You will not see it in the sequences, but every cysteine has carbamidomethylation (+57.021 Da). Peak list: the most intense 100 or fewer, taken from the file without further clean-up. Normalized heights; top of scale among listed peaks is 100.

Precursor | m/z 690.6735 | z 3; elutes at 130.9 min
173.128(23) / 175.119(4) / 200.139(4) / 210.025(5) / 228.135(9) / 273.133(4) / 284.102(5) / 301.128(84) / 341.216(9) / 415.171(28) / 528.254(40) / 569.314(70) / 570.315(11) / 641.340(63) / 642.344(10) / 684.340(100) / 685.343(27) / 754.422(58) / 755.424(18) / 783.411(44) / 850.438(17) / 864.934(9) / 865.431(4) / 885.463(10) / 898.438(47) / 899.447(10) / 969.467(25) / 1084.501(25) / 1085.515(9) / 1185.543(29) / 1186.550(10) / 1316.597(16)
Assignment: YHNIIIMTDADVDGSHIR (confidence 99%)
Molecular formula: C89H140N26O29S | Mass error: -0.7 ppm | Matched intensity: 91% | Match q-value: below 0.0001 | Protein: DNA gyrase subunit B (gyrB, P13364) | Species: Pseudomonas putida | Observed mass: 2068.999 Da | Residues the ladder does not order: Y1-H2, G14-I17
Fragment assignments:
684.340  y6
301.128  b2
569.314  y5
641.340  b5
754.422  b6
898.438  y8
783.411  y7
528.254  b4
1185.543  y11
415.171  b3
685.343  y6 M+1
1084.501  y10
969.467  y9
755.424  b6 M+1
1316.597  y12
570.315  y5 M+1
1186.550  y11 M+1
885.463  b7
642.344  b5 M+1
899.447  y8 M+1
341.216  int NII
228.135  int NI
200.139  int NI-CO
175.119  y1
273.133  a2

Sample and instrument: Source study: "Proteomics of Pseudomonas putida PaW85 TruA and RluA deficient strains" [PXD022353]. Sampled organism(s): Pseudomonas putida KT2440. Sample conditions: strain: PaW85 (KT2440 isogenic); material: whole cells; genotype: wild type; medium: M9 glucose + casamino acids; time: mid-log phase. The sample was digested using trypsin. Instrument | LTQ Orbitrap XL.